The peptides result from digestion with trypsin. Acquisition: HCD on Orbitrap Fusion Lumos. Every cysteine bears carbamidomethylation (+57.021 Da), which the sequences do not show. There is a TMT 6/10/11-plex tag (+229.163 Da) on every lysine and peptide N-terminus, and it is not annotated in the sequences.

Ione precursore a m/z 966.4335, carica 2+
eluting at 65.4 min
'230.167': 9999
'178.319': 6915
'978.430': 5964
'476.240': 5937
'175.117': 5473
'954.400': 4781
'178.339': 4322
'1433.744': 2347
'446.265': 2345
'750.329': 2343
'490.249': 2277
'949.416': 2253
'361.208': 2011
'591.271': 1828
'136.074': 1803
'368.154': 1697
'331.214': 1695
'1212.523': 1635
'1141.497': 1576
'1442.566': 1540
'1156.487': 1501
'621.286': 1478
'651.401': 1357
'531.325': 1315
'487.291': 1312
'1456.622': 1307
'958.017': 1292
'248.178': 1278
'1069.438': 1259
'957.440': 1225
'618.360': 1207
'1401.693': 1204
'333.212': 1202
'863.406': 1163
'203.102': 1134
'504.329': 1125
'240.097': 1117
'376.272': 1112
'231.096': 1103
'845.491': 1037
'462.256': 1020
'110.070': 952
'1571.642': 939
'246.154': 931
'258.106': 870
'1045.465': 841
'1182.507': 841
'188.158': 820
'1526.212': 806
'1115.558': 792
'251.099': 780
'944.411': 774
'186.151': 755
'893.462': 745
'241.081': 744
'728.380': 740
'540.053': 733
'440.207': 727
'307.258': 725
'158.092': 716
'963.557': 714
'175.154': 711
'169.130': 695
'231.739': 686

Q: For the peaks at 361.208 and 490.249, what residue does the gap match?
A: Between the peaks lies a gap of 129.041, matching glutamate (E), for which the residue mass is 129.043.

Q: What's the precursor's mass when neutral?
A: 1930.852 Da, i.e. (m/z − 1.00728) × 2.

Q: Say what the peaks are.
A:
175.117,y1 +R
476.240,y4 +ATE
591.271,y5 +D
954.400,y8 +YAE
1069.438,y9 +D
1182.507,y10 +L
1442.566,y12 +ME
1571.642,y13 +E
361.208,b1 +M
490.249,b2 +E
621.286,b3 +M
750.329,b4 +E
863.406,b5 +L
978.430,b6 +D
1141.497,b7 +Y
1212.523,b8 +A
1456.622,b10 +ED
158.092,y1-NH3
333.212,a1
462.256,a2
957.440,precursor-H2O²⁺
203.102,int TE-CO
231.096,int TE
136.074,imm. Y
230.167,intact tag

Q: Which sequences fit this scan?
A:
  MEMELDYAEDATER [0.99]

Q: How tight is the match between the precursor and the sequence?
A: Calc. m/z 966.4318, error +1.7 ppm.